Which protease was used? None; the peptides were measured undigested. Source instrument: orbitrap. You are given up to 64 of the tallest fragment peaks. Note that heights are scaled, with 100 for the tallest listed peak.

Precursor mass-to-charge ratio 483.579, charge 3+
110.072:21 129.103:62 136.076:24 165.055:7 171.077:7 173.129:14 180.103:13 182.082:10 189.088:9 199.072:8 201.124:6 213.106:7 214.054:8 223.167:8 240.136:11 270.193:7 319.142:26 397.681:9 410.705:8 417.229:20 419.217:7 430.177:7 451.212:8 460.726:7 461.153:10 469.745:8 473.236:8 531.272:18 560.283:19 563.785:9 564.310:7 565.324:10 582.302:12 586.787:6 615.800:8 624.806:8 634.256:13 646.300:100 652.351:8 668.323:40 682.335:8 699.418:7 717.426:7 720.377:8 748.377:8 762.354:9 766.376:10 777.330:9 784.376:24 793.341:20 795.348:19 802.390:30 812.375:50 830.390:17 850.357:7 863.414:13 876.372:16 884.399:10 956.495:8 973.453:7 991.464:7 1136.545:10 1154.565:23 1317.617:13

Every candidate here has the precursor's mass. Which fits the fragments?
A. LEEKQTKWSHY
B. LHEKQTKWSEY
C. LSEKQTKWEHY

C, i.e. LSEKQTKWEHY. The b and y ion matches total 3 for A, 2 for B and 9 for C.

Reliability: 0.99
Labelled peaks:
- immonium H, 110.072
- immonium Y, 136.076
- a2, 173.129
- y1, 182.082
- b2, 201.124
- y2, 319.142
- y3-H2O, 430.177
- int SEKQ, 473.236
- y8++, 560.283
- y9-H2O++, 615.800
- y9++, 624.806
- y10++, 668.323
- y5, 762.354
- y6, 863.414
- y7-H2O, 973.453
- y7, 991.464
- y10-H2O, 1317.617